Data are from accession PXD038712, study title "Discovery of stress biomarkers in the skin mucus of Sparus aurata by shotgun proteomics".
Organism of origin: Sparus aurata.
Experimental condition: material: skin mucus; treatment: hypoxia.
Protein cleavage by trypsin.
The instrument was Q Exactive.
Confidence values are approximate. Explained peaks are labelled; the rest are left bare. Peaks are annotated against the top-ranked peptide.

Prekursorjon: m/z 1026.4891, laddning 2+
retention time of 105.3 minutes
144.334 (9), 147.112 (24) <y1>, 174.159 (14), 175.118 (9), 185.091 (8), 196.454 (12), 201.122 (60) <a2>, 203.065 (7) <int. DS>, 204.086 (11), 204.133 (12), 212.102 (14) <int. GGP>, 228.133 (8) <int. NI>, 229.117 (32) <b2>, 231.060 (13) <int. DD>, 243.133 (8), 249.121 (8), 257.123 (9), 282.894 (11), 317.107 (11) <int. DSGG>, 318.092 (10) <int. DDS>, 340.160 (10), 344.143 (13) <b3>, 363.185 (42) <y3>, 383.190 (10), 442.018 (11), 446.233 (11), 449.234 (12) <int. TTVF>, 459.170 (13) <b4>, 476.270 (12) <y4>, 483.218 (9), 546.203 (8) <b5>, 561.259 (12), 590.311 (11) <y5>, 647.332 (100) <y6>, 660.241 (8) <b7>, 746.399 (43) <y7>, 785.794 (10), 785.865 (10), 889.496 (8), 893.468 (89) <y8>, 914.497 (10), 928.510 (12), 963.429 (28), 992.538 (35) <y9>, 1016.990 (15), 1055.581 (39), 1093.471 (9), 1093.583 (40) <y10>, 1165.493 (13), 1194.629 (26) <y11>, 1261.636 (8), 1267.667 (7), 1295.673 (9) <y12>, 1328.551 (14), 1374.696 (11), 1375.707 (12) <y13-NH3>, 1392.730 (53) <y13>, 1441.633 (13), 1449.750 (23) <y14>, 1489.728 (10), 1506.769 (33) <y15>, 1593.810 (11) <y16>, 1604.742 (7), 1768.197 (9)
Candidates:
1. DIDDSGGPTTTVFVGNISEK 0.99
Chemical formula: C87H138N22O35
Calculated monoisotopic mass: 2050.9695 Da
Share of listed intensity explained: 65%
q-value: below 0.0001
Protein's organism: Sparus aurata
Observed mass: 2050.964 Da